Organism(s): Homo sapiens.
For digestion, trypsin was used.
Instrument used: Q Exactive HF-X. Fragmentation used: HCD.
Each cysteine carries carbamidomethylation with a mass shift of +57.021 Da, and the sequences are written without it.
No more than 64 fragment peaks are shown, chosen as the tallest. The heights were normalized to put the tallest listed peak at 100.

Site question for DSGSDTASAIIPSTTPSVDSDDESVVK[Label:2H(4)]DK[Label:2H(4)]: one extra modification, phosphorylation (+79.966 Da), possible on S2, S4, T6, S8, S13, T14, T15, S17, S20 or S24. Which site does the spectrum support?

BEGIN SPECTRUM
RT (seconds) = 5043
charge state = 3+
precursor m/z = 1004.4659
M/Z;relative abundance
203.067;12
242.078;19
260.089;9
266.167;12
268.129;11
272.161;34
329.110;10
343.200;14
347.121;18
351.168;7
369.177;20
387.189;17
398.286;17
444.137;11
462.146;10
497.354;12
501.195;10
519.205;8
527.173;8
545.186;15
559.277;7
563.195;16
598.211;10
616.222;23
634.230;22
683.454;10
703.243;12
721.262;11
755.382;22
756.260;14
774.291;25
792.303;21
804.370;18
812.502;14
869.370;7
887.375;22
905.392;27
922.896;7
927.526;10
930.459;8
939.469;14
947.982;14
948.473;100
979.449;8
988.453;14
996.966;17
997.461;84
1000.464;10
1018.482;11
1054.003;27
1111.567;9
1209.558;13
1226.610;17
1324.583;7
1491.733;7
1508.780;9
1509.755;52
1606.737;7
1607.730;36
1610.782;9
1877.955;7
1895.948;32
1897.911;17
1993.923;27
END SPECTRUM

Putting the modification on S20 matches y10 at 1209.558 and y11 at 1324.583; putting it on S17 does not. Fits S20, not S24: y6 at 683.454, y7 at 812.502 and y8 at 927.526. Putting the modification on S20 matches y14++ at 804.370, y10 at 1209.558 and y14 at 1607.730; putting it on T15 does not. The residue carrying it is S20: DSGSDTASAIIPSTTPSVDS[Phospho]DDESVVK[Label:2H(4)]DK[Label:2H(4)].

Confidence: 99%
Assigned peaks: 266.167: y2, 398.286: y3, 497.354: y4, 683.454: y6, 812.502: y7, 927.526: y8, 1209.558: y10, 1324.583: y11, 1607.730: y14, 804.370: y14++, 1993.923: y18, 997.461: y18++, 1054.003: y19++, 203.067: b2, 260.089: b3, 347.121: b4, 462.146: b5, 563.195: b6, 634.230: b7, 721.262: b8, 792.303: b9, 905.392: b10, 1018.482: b11, 1111.567: y10-H3PO4, 1226.610: y11-H3PO4, 1509.755: y14-H3PO4, 755.382: y14-H3PO4++, 1895.948: y18-H3PO4, 948.473: y18-H3PO4++, 988.453: y18-H2O++, 242.078: b3-H2O, 329.110: b4-H2O, 444.137: b5-H2O, 545.186: b6-H2O, 616.222: b7-H2O, 774.291: b9-H2O, 887.375: b10-H2O, 1000.464: b11-H2O, 272.161: int SAI, 343.200: int ASAI, 387.189: int PSTT